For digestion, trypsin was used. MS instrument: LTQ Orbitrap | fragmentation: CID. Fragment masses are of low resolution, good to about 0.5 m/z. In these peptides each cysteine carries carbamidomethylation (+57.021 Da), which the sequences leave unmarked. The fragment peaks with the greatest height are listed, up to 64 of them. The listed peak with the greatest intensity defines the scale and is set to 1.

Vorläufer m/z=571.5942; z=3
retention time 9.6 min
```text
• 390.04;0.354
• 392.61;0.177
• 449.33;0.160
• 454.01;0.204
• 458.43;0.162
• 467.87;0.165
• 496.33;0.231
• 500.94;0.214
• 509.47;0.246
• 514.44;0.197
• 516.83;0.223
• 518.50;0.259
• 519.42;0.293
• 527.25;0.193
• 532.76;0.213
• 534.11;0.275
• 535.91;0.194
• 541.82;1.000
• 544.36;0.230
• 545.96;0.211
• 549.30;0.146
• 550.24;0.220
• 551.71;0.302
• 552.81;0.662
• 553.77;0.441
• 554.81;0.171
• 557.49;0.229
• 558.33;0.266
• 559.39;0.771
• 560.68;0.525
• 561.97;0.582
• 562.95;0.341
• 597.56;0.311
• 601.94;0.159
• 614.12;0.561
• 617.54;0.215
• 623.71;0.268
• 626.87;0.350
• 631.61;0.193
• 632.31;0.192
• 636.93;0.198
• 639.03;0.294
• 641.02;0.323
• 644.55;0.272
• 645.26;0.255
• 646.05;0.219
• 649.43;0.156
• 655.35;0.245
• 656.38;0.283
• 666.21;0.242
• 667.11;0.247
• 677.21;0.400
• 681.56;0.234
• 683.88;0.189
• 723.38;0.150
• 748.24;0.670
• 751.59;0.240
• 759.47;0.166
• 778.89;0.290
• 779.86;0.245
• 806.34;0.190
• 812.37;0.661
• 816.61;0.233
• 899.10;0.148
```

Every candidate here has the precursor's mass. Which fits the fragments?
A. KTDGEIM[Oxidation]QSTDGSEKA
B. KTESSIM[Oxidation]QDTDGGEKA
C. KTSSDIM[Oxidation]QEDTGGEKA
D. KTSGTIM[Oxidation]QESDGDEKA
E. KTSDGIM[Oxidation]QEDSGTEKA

Candidate C, KTSSDIM[Oxidation]QEDTGGEKA. Number of matched b and y ions: 6 for A, 9 for B, 16 for C, 7 for D and 5 for E.

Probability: 0.99
Annotated peaks:
390.04,b7 2+
454.01,b8 2+
467.87,y9 2+
518.50,b9 2+
561.97,y6
597.56,y11 2+
626.87,b11 2+
655.35,y12 2+ or b12 2+
677.21,y7
683.88,b13 2+
748.24,b14 2+
812.37,b15 2+